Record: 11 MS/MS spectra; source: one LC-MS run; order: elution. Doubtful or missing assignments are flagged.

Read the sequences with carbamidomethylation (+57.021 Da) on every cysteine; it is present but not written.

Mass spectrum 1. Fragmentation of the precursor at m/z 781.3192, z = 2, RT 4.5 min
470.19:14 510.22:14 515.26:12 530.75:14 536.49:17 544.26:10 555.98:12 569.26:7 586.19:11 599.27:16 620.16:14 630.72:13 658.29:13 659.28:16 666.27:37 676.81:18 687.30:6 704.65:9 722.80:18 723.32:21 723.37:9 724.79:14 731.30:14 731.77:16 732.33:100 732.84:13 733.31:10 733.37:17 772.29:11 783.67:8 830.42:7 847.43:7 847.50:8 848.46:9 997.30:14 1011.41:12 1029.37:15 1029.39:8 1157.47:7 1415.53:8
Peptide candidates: {"TESST[Phospho]EGKEQEEK": "75%", "TESS[Phospho]TEGKEQEEK": "10%", "TES[Phospho]STEGKEQEEK": "10%"}
Source protein: Matrin-3 (MATR3, P43243) | Species: Homo sapiens
Matched peaks (best match): 586.19 (b(5)), 659.28 (b(12)-H3PO4++), 666.27 (y(11)++), 732.33 (precursor-H3PO4++), 847.43 (y(7)), 1029.37 (b(9)), 1157.47 (y(9)), 1415.53 (b(12))

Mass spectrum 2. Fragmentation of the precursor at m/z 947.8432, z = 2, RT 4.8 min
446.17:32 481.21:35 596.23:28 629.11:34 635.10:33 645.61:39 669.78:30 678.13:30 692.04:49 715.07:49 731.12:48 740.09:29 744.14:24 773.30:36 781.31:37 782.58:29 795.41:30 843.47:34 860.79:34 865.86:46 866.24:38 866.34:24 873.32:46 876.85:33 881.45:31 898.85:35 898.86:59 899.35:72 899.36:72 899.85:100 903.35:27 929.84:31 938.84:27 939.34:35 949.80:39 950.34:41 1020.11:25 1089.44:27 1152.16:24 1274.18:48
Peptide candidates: {"RDTDS[Phospho]DTQDANDSSCK": "60%", "RDTDSDT[Phospho]QDANDSSCK": "20%", "RDT[Phospho]DSDTQDANDSSCK": "10%"}
Source protein: Disks large-associated protein 4 (DLGAP4, Q9Y2H0) | Species: Homo sapiens
Matched peaks (best match): 481.21 (y(4)), 596.23 (y(5)), 773.30 (b(7)-H3PO4), 781.31 (y(7)), 860.79 (y(15)-H2O++), 898.85 (precursor-H3PO4++), 899.35 (precursor-H3PO4++ isotope), 899.85 (precursor-H3PO4++ 2nd isotope), 938.84 (precursor-H2O++), 939.34 (precursor-NH3++)

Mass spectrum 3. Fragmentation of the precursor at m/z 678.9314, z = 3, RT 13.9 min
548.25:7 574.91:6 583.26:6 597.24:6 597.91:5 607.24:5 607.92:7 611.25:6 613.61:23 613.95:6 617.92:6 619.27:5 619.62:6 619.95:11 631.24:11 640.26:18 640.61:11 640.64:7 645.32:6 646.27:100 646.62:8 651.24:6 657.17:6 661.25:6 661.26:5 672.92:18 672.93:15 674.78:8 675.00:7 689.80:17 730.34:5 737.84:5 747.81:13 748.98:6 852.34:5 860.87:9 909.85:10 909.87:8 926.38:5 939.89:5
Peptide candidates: {"SES[Phospho]GTDLREHS[Phospho]PSESEK": "30%", "SESGT[Phospho]DLREHS[Phospho]PSESEK": "15%"}
Matched peaks (best match): 631.24 (b(11)-H3PO4++), 646.27 (precursor-H3PO4+++), 657.17 (b(6)), 672.92 (precursor-H2O+++), 689.80 (y(11)++), 860.87 (y(15)-H3PO4++), 909.85 (y(15)++)

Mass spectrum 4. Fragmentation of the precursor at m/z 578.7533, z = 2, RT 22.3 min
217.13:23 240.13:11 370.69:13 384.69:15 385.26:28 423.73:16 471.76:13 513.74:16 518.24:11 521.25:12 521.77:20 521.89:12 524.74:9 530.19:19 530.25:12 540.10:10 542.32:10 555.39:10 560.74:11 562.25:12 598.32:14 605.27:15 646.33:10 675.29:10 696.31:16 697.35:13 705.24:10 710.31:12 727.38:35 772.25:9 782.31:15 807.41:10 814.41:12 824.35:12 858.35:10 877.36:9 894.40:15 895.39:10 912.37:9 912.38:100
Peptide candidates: {"MISEGSS[Phospho]PIR": "80%", "MISEGS[Phospho]SPIR": "10%"}
Source protein: C-Jun-amino-terminal kinase-interacting protein 2 (MAPK8IP2, Q13387) | Species: Homo sapiens
Matched peaks (best match): 217.13 (a(2)), 385.26 (y(3)), 598.32 (y(6)-H3PO4), 605.27 (b(6)), 696.31 (y(6)), 727.38 (y(7)-H3PO4), 772.25 (b(7)), 814.41 (y(8)-H3PO4), 912.38 (y(8))

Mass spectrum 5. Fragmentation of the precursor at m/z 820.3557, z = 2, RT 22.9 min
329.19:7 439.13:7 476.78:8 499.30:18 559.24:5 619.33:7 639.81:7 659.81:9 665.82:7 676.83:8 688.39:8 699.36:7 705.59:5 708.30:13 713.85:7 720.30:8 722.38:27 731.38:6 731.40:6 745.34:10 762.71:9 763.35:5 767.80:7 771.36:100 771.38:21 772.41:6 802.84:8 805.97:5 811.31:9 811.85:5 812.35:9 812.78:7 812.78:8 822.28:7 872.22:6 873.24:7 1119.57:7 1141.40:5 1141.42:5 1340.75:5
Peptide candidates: {"S[Phospho]HSES[Phospho]PSRLPINR": "50%", "SHS[Phospho]ES[Phospho]PSRLPINR": "25%", "S[Phospho]HSESPS[Phospho]RLPINR": "5%"}
Matched peaks (best match): 476.78 (y(8)++), 499.30 (y(4)), 619.33 (y(11)-H3PO4++), 659.81 (y(11)-NH3++), 771.36 (precursor-H3PO4++), 811.85 (precursor-NH3++), 872.22 (b(7)), 1119.57 (y(9)), 1141.42 (b(9))

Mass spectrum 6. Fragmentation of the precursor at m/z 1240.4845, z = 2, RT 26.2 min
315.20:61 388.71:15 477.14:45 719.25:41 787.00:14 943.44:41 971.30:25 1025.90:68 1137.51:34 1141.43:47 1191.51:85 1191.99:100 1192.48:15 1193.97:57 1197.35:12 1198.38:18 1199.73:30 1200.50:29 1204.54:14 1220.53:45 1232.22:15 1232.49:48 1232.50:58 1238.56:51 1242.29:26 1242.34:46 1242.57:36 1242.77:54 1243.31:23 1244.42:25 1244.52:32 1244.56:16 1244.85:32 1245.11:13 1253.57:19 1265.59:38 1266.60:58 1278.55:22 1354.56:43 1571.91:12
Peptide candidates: {"GRSS[Phospho]ESSCGVDGDYEDAELNPR": "15%", "GRSSES[Phospho]SCGVDGDYEDAELNPR": "15%", "GRS[Phospho]SESSCGVDGDYEDAELNPR": "15%", "GRSSESS[Phospho]CGVDGDYEDAELNPR": "15%"}
Matched peaks (best match): 943.44 (y(8)), 971.30 (b(9)-NH3), 1191.51 (precursor-H3PO4++), 1278.55 (y(11))

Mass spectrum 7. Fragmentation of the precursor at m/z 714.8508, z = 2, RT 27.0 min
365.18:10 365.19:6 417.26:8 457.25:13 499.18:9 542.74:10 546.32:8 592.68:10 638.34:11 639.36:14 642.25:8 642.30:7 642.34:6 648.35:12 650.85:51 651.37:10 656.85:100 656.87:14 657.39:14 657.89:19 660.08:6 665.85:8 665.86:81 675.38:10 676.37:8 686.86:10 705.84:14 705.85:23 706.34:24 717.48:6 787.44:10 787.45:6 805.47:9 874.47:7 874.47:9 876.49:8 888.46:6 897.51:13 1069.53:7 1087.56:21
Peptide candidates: {"RFIQELSGS[Phospho]SPK": "50%", "RFIQELSGSS[Phospho]PK": "35%"}
Source protein: Transcription factor AP-4 (TFAP4, Q01664) | Species: Homo sapiens
Matched peaks (best match): 417.26 (b(3)), 457.25 (y(5)-H3PO4), 642.25 (y(6)), 665.86 (precursor-H3PO4++), 705.85 (precursor-H2O++), 706.34 (precursor-NH3++), 787.45 (b(6)), 874.47 (b(7)), 1087.56 (b(10)-H3PO4)

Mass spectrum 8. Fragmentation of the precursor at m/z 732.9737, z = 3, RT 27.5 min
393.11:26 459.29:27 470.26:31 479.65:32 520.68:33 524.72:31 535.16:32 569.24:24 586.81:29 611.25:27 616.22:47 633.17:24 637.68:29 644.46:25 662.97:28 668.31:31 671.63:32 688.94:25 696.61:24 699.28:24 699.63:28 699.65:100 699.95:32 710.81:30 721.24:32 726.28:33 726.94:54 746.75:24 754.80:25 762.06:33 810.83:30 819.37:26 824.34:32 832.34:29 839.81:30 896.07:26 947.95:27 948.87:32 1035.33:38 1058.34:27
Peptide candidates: {"ADEFADQS[Phospho]PGNLSSSS[Phospho]LRR": "10%", "ADEFADQS[Phospho]PGNLSSS[Phospho]SLRR": "10%", "ADEFADQS[Phospho]PGNLS[Phospho]SSSLRR": "10%", "ADEFADQS[Phospho]PGNLSS[Phospho]SSLRR": "10%"}
Matched peaks (best match): 710.81 (y(12)++), 832.34 (y(14)++)

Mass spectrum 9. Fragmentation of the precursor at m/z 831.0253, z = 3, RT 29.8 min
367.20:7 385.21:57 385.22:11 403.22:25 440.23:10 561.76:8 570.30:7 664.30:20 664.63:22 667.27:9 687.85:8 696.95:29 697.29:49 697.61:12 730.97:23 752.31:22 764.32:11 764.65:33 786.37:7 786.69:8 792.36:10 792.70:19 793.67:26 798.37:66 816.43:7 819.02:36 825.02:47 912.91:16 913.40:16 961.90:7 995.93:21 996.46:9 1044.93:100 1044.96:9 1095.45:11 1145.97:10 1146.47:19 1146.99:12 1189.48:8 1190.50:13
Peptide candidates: {"LSTTPS[Phospho]PTSS[Phospho]LHEDGVEDFRR": "40%", "LSTTPS[Phospho]PTS[Phospho]SLHEDGVEDFRR": "30%", "LSTTPS[Phospho]PT[Phospho]SSLHEDGVEDFRR": "10%"}
Source protein: TOX high mobility group box family member 4 (TOX4, O94842) | Species: Homo sapiens
Matched peaks (best match): 385.21 (b(4)-H2O), 403.22 (b(4)), 561.76 (y(9)++), 667.27 (b(6)), 764.32 (b(7)), 798.37 (precursor-H3PO4+++), 825.02 (precursor-H2O+++), 912.91 (y(15)++), 995.93 (y(17)-H3PO4++), 1044.93 (y(17)++), 1095.45 (y(18)++), 1145.97 (y(19)++), 1146.47 (y(19)++ isotope), 1189.48 (y(20)++)

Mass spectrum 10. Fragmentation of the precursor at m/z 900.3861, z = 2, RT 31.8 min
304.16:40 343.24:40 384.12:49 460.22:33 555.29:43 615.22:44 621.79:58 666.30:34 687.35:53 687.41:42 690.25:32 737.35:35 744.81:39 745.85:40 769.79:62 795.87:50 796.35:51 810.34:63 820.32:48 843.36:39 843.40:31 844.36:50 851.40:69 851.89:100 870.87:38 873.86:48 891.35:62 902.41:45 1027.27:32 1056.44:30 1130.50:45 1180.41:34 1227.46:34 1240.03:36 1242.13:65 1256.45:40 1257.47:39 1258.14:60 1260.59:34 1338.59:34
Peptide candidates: {"NPFTLGDSS[Phospho]NPGQTER": "45%", "NPFTLGDS[Phospho]SNPGQTER": "40%"}
Source protein: Zinc finger protein ZPR1 (ZPR1, O75312) | Species: Homo sapiens
Matched peaks (best match): 304.16 (y(2)), 460.22 (b(4)), 555.29 (b(5)-H2O), 621.79 (y(12)-H3PO4++), 687.35 (y(6)), 745.85 (y(14)-H3PO4++), 843.36 (y(15)++), 851.40 (precursor-H3PO4++), 1227.46 (y(11))

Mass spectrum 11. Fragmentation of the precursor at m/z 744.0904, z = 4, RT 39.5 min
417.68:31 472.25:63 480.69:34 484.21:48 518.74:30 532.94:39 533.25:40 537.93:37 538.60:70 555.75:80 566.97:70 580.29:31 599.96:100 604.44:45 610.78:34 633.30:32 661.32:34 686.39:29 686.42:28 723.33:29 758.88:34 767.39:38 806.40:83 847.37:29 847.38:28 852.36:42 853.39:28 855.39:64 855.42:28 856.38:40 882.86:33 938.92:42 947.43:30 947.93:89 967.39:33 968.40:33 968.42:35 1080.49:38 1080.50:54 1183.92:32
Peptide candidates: {"EVHDELEDLPSPPPPLS[Phospho]PPPTTS[Phospho]PHK": "70%", "EVHDELEDLPSPPPPLS[Phospho]PPPTT[Phospho]SPHK": "10%", "EVHDELEDLPSPPPPLS[Phospho]PPPT[Phospho]TSPHK": "10%"}
Source protein: Gephyrin (GPHN, Q9NQX3) | Species: Homo sapiens
Matched peaks (best match): 417.68 (b(7)-H2O++), 472.25 (y(9)-H3PO4++), 484.21 (b(8)++), 555.75 (y(10)-H3PO4++), 723.33 (b(6)), 806.40 (y(15)-H3PO4++), 847.37 (y(7)), 852.36 (b(7)), 855.39 (y(15)++), 938.92 (y(17)-NH3++), 947.43 (y(17)++), 967.39 (b(8)), 968.40 (b(8) isotope), 1080.49 (b(9))

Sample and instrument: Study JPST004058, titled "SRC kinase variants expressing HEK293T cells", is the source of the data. Organism: Homo sapiens. The digestion used trypsin.